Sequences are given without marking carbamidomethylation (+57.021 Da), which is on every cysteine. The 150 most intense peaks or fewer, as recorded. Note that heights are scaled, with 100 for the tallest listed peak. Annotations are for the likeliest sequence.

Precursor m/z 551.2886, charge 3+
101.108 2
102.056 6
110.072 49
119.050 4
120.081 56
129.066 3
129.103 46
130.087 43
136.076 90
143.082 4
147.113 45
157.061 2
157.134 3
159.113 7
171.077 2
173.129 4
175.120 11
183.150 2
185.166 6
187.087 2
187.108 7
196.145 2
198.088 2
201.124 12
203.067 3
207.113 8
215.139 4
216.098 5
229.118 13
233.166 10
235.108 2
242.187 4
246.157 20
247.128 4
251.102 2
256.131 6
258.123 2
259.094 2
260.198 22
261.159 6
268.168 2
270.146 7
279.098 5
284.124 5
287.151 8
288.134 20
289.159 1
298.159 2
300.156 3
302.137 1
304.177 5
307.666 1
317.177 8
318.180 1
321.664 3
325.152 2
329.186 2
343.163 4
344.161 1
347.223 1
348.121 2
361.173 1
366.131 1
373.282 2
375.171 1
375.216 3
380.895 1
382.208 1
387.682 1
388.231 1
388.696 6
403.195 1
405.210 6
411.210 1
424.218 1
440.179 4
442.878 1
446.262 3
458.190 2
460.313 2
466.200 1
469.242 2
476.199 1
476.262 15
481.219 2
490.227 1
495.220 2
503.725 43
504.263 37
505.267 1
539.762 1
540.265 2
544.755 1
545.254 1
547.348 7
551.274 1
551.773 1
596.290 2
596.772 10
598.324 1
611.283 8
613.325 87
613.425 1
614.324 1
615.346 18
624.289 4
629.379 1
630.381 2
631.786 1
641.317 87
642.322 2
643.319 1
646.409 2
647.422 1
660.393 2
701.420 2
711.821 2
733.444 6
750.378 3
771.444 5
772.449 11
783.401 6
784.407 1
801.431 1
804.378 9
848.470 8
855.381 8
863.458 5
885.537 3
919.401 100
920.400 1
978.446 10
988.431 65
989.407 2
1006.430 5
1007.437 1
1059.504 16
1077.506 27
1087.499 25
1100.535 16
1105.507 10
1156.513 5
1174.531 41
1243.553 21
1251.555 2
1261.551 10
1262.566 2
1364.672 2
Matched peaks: 101.11 Imm-K, 102.06 Imm-E, 110.07 Imm-H, 120.08 Imm-F, 129.10 y1-18, 130.09 y1-17, 136.08 Imm-Y, 147.11 y1, 159.11 int SV-28, 173.13 int SI-28, 187.11 int SV, 201.12 int SI, 203.07 int DS, 242.19 y2-18, 251.10 int YD-28, 260.20 y2, 279.10 int YD, 284.12 int DSV-18, 287.15 b2-17, 302.14 int DSV, 304.18 b2, 347.22 a3, 348.12 int YDS-18, 361.17 int SVSS, 366.13 int YDS, 373.28 y3, 375.22 b3, 460.31 y4, 476.26 a4, 503.73 b8^2, 504.26 b4, 505.27 b4 M+1, 547.35 y5, 596.77 b10^2, 613.33 a5, 614.32 a5 M+1, 624.29 b5-17, 629.38 y6-17, 631.79 b11-17^2, 641.32 b5, 642.32 b5 M+1, 643.32 b5 M+2, 646.41 y6, 733.44 y7, 804.38 b6, 848.47 y8, 919.40 b7, 920.40 b7 M+1, 978.45 a8, 988.43 b8-18, 989.41 b8-17, 1006.43 b8, 1007.44 b8 M+1, 1077.51 a9, 1087.50 b9-18, 1105.51 b9, 1174.53 b10-18, 1261.55 b11-18
Candidate: FRAEHYDSVSSILK - 99%
Calculated monoisotopic mass: 1650.8366 Da
Precursor mass error: +4.5 ppm
Cleavages seen: 12 of 13
Order not fixed by the main ion series: F1-R2

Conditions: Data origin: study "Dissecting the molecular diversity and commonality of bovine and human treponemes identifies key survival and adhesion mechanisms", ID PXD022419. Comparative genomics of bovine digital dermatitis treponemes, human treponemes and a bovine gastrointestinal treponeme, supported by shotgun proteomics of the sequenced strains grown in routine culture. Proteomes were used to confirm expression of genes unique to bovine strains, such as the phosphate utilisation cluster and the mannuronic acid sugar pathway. Cell pellets lysed in SDS/DTT with heating and sonication, FASP digestion with trypsin, desalted; nanoLC on a 50 cm C18 column with a 90 min gradient; Q Exactive data-dependent top-10 HCD. Experimental condition: material: cell pellet. Digestion enzyme: trypsin. Instrument used: Q Exactive.